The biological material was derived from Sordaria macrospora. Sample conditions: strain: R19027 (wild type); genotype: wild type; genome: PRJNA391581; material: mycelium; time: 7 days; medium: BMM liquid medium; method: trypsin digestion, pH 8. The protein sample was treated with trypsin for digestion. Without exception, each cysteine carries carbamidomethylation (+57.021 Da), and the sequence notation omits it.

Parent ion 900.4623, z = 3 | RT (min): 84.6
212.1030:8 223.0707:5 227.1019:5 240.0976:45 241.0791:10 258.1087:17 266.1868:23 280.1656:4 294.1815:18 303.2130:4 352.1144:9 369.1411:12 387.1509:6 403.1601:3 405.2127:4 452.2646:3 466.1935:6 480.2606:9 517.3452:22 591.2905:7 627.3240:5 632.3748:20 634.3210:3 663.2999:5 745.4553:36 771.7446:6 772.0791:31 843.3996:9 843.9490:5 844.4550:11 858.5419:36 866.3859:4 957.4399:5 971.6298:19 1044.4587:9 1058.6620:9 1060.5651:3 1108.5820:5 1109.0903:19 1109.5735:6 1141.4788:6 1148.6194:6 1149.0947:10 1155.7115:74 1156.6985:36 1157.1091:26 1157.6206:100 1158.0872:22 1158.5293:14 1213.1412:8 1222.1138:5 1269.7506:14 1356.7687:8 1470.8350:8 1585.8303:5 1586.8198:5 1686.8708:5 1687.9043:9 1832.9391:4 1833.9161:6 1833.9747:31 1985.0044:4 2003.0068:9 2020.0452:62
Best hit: EQEPPVWFTDNSNPSLILDTIKR 0.99
Elemental formula: C121H187N31O39; Calculated mass: 2698.3602 Da; Bonds covered: 18 of 22; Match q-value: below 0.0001; Taxon: Sordaria macrospora; Observed mass: 2698.365 Da; Peptide ends: one end was not made by the enzyme; Stretches of unproven order: E1-Q2, P5-V6, T20-I21, K22-R23
Fragment assignments: internal NP 212.1030 | internal EP 227.1019 | b(2)-18 240.0976 | b(2)-17 241.0791 | b(2) 258.1087 | internal PPV 294.1815 | y(2) 303.2130 | b(3)-18 369.1411 | b(3) 387.1509 | b(4)-18 466.1935 | internal PPVW 480.2606 | y(4) 517.3452 | internal PPVWF 627.3240 | y(5) 632.3748 | b(6)-17 663.2999 | y(6) 745.4553 | y(20)^3 771.7446 | y(15)^2 843.9490 | y(7) 858.5419 | y(8) 971.6298 | y(9) 1058.6620 | y(19)^2 1108.5820 | y(20)-17^2 1148.6194 | y(10) 1155.7115 | y(20)^2 1157.1091 | y(21)-17^2 1213.1412 | y(11) 1269.7506 | y(12) 1356.7687 | y(13) 1470.8350 | y(14) 1585.8303 | y(15) 1686.8708 | y(16) 1833.9747 | y(17)-17 2003.0068 | y(17) 2020.0452